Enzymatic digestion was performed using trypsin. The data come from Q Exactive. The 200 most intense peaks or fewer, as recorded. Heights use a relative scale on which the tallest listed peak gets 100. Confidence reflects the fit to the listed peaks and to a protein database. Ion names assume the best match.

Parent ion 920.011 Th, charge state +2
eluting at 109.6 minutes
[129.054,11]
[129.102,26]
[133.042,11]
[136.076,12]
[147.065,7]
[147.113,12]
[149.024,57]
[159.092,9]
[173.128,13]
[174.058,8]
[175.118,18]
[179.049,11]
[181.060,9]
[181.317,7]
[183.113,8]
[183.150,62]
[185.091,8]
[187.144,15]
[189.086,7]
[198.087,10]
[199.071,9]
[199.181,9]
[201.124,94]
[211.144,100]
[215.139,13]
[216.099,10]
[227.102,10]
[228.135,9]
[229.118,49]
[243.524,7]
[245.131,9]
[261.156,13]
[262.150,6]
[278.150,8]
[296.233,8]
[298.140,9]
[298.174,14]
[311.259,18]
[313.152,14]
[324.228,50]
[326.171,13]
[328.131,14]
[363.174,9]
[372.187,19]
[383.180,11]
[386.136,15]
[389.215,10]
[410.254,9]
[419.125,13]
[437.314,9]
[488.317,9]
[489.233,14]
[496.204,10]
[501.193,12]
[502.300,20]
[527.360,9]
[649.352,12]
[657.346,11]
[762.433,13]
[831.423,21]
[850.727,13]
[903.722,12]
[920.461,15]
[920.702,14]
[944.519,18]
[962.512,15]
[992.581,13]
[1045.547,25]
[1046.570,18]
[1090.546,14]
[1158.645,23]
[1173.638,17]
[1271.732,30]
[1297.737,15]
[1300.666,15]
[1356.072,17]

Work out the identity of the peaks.
a2 at 201.124, internal PLI at 324.228, b2 at 229.118, y11 at 1271.732, y1-H2O at 129.102, y9 at 1045.547, y10 at 1158.645, y7 at 831.423, y4 at 502.300, y3-NH3 at 372.187, y8 at 944.519, y2 at 261.156, y1 at 147.113, y3 at 389.215, internal PLIL at 437.314

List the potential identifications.
1) DLEPLILTIEEAIQNK (confident, 99%)

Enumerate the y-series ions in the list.
y1, y2, y3, y4, y7, y8, y9, y10 and y11.